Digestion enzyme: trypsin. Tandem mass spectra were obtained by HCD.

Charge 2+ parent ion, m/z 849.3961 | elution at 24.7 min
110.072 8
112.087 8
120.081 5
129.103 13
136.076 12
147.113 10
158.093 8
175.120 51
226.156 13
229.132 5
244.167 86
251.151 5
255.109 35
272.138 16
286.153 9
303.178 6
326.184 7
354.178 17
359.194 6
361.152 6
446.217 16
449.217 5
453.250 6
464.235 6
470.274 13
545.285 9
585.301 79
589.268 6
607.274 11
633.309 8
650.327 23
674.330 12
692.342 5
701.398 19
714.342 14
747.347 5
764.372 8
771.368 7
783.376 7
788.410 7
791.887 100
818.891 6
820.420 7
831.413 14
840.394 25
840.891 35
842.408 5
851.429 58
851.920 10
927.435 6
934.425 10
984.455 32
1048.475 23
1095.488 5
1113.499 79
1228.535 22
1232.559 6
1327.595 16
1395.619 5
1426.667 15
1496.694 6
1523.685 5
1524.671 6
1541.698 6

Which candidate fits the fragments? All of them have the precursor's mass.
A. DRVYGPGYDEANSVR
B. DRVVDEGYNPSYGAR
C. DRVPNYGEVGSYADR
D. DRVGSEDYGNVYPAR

B

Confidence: 0.99
Interpreted peaks: Imm-R-NH3 at 112.087, Imm-Y at 136.076, y1-NH3 at 158.093, y1 at 175.120, y2-NH3 at 229.132, b2-NH3 at 255.109, b2 at 272.138, y3-NH3 at 286.153, y3 at 303.178, b3-NH3 at 354.178, y4-NH3 at 449.217, b4-NH3 at 453.250, b4 at 470.274, b5 at 585.301, y6 at 650.327, b6 at 714.342, y7-NH3 at 747.347, y7 at 764.372, b7 at 771.368, y14-NH3(2+) at 783.376, y14(2+) at 791.887, precursor-H2O(2+) at 840.394, precursor-NH3(2+) at 840.891, y8 at 927.435, b8 at 934.425, y9 at 984.455, b9 at 1048.475, y10-H2O at 1095.488, y10 at 1113.499, y11 at 1228.535, b11 at 1232.559, y12 at 1327.595, b12 at 1395.619, y13 at 1426.667, b14 at 1523.685